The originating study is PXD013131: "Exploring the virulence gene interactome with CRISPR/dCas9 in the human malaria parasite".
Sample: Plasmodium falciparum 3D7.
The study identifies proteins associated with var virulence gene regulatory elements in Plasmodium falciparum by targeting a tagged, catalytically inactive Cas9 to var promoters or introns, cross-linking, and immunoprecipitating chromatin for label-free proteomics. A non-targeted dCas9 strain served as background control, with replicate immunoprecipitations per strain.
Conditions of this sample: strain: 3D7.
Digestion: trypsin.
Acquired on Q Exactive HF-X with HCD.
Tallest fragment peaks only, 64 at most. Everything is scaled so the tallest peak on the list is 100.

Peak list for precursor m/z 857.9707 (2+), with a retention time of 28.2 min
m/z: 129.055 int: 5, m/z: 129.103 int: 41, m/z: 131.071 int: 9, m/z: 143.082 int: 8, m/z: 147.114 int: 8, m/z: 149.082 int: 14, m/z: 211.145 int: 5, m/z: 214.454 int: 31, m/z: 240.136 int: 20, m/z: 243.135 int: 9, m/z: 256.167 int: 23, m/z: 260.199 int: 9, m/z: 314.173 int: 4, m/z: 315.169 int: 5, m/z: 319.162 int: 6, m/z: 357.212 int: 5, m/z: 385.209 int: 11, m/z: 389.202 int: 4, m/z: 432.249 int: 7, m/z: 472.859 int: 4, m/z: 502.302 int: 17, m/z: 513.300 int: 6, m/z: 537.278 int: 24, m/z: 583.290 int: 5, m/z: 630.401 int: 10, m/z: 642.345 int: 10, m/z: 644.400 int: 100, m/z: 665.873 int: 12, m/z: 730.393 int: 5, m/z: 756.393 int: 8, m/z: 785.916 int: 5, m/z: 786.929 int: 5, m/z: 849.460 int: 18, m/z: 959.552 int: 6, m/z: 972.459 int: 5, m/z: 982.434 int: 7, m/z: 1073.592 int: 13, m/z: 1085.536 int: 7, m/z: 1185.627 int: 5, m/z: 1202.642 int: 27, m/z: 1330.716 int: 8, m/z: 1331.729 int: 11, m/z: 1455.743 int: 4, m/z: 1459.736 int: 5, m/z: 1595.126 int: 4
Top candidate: AALEKENESLKNQLK, probability 0.99
Mods: none
Molecular formula: C73H127N21O26
Theoretical neutral mass: 1713.9261 Da
Precursor error: +0.4 ppm
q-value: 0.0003
From protein: Vesicle-associated membrane protein, putative (PF3D7_1439800, Q8IL71)
Residues the ladder does not order: E8-S9, N12-Q13
Interpreted peaks:
147.114	y(1) +K
260.199	y(2) +L
502.302	y(4) +NQ
630.401	y(5) +K
959.552	y(8) +ESL
1073.592	y(9) +N
1202.642	y(10) +E
1330.716	y(11) +K
665.873	y(11)(2+)
730.393	y(12)(2+) +E
786.929	y(13)(2+) +L
143.082	b(2) +AA
256.167	b(3) +L
385.209	b(4) +E
513.300	b(5) +K
642.345	b(6) +E
756.393	b(7) +N
972.459	b(9) +ES
1085.536	b(10) +L
1455.743	b(13) +KNQ
129.103	y(1)-18
1185.627	y(10)-17
357.212	a(4)
849.460	precursor-17(2+)
243.135	internal LE
314.173	internal ALE
1331.729	y(11)+i